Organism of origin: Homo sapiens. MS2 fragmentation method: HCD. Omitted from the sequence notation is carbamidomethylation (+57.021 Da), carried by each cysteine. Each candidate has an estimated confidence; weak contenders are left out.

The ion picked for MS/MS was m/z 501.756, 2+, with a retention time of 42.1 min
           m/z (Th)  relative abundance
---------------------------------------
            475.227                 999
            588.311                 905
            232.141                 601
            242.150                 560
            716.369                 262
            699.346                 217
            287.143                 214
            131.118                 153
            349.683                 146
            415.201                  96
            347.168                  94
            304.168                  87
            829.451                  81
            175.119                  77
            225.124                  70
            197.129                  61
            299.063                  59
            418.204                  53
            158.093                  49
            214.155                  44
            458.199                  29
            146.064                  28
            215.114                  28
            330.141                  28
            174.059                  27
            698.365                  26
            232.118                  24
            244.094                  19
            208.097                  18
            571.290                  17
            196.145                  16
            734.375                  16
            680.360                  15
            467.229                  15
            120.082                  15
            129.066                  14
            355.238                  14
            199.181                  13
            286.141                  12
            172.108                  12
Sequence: (+42.01)-MLQLGADGR (confident)
Mods: acetylation on the N-terminus; Explained intensity: 88%; Cleavages seen: 8 of 8; Protein match: Glia-derived nexin (SERPINE2, P07093); Protein's organism: Homo sapiens; Observed mass: 1001.497 Da
Ion assignments: {"175.119": "y1", "232.141": "y2", "347.168": "y3", "418.204": "y4", "475.227": "y5", "588.311": "y6", "716.369": "y7", "829.451": "y8", "174.059": "b1", "287.143": "b2", "415.201": "b3", "158.093": "y1-17", "215.114": "y2-17", "330.141": "y3-17", "458.199": "y5-17", "698.365": "y7-18", "699.346": "y7-17", "349.683": "y7-18^2", "146.064": "a1", "129.066": "internal GA", "214.155": "internal LQ-28", "242.150": "internal LQ", "244.094": "internal GAD"}